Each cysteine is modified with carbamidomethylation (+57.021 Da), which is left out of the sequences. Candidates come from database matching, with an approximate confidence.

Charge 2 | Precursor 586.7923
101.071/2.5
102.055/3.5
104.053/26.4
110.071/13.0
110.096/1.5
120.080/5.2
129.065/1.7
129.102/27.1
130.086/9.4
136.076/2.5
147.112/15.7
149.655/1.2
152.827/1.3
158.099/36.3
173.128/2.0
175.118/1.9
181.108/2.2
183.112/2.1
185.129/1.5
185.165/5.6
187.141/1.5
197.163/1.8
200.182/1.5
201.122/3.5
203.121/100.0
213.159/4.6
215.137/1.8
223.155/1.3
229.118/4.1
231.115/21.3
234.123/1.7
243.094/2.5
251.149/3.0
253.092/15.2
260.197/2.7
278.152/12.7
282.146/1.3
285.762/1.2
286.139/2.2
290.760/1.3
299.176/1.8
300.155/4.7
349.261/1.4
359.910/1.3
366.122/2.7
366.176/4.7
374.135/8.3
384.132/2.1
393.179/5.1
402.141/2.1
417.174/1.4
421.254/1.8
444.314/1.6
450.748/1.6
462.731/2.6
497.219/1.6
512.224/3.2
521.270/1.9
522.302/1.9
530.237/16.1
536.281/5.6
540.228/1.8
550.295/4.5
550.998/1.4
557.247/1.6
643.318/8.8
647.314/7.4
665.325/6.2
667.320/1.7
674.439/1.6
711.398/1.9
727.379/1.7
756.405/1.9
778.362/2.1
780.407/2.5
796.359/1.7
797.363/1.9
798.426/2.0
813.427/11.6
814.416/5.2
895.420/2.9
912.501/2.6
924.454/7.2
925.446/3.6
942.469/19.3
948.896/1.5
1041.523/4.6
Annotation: 203.12 = a2, 129.10 = y1-18, 104.05 = imm(M), 231.12 = b2, 942.47 = y8, 530.24 = y4, 147.11 = y1, 253.09 = int HD, 110.07 = imm(H), 278.15 = y2, 813.43 = y7, 130.09 = y1-17, 643.32 = y5, 924.45 = y8-18, 393.18 = y3, 366.18 = int LHD, 300.16 = int EGL, 229.12 = int VE, 925.45 = y8-17, 102.06 = imm(E), 201.12 = int VE-28, 512.22 = y4-18, 251.15 = int LH, 462.73 = y8-18^2, 780.41 = b7, 286.14 = int VEG, 384.13 = int HDM, 756.41 = y6, 521.27 = y9^2, 421.25 = int GLLH, 497.22 = int LHDM, 417.17 = b4, 223.16 = int LH-28, 282.15 = int EGL-18
Candidates: {"MVEGLLHDMK": 0.99}
Mods: none | Stretches of unproven order: none

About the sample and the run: Digestion enzyme: trypsin. Tandem mass spectra were obtained on Q Exactive by means of HCD fragmentation.